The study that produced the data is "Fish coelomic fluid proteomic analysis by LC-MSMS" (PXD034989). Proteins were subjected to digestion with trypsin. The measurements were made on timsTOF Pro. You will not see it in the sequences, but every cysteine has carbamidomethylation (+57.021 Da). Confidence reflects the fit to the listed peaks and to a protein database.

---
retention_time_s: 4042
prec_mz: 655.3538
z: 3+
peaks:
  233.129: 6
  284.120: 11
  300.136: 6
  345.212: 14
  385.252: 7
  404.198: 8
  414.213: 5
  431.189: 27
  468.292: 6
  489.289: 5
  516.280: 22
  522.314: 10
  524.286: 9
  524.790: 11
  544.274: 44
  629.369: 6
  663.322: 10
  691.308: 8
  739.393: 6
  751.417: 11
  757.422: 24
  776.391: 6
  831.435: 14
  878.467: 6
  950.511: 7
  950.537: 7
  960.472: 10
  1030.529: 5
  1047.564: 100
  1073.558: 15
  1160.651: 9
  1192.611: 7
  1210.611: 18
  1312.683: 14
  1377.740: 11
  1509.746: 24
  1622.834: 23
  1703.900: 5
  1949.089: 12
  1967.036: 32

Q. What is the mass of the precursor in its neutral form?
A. 1963.040 Da, found by subtracting 1.00728 from the m/z and multiplying the difference by 3.

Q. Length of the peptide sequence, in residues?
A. It contains 17 residues.

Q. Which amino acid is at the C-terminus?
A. Arginine (R).

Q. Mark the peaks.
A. y3 +PIR at 385.252, y4 +H at 522.314, y6 +TQ at 751.417, y8 +AQ at 950.511, y9 +P at 1047.564, y9++ at 524.286, y10 +I at 1160.651, y15 at 1703.900, b6 at 691.308, y9-NH3 at 1030.529, a2 at 233.129, int. PAD at 284.120, int. PADF at 431.189, int. PADFL at 544.274, int. PAQTQH at 663.322, y9++ 13C at 524.790

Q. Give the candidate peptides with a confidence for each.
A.
* M[Oxidation]IPADFLIPAQTQHPIR | 99%

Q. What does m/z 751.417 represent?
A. m/z 751.417 is identified as y6, representing the last 6 residues (TQHPIR), charge 1+.

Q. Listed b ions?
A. b6.

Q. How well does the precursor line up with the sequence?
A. The error is +2.3 ppm, given a calculated m/z of 655.3523.

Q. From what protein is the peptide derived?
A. Glucose-6-phosphate isomerase (gpia, A0A8C7PFP7, Oncorhynchus mykiss), residues 425 to 441 (other genes whose proteins hold it: 2).